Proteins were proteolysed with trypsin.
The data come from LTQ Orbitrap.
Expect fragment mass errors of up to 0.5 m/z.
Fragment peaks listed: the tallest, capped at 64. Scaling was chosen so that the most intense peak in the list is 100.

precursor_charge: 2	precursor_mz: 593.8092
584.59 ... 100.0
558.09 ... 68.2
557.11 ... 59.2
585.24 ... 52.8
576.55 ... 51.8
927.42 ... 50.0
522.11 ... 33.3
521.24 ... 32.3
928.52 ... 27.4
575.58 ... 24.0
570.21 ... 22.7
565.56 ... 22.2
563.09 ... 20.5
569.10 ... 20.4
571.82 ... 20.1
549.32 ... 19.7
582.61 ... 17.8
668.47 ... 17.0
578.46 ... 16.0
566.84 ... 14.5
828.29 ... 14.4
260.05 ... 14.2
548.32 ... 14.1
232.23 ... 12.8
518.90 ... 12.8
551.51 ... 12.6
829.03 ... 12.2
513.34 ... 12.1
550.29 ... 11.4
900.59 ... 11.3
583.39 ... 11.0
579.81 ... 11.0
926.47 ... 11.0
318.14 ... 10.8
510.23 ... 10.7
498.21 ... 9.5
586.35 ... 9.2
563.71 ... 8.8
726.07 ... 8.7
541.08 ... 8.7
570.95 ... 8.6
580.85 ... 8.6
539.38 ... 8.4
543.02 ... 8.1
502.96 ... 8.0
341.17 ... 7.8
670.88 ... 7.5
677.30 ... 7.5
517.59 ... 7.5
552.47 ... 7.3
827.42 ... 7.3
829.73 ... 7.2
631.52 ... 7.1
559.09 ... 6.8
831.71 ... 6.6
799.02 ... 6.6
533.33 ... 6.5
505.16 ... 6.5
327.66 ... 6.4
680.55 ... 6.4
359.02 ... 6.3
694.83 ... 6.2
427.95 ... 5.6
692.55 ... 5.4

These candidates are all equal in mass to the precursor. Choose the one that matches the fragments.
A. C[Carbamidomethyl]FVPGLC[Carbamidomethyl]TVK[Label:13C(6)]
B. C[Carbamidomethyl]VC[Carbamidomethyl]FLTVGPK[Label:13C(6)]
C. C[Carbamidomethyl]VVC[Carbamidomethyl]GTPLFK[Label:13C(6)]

Best fit: C
Match counts for b and y ions: 1 for A, 5 for B and 10 for C.

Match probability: 0.98
Fragment annotation: 584.59 -> parent-18^2; 558.09 -> b5-18; 927.42 -> y8; 928.52 -> y8 isotope; 668.47 -> y6; 828.29 -> y7; 260.05 -> b2; 232.23 -> a2; 510.23 -> y4; 341.17 -> b3-18; 677.30 -> b6; 559.09 -> b5-18 isotope; 359.02 -> b3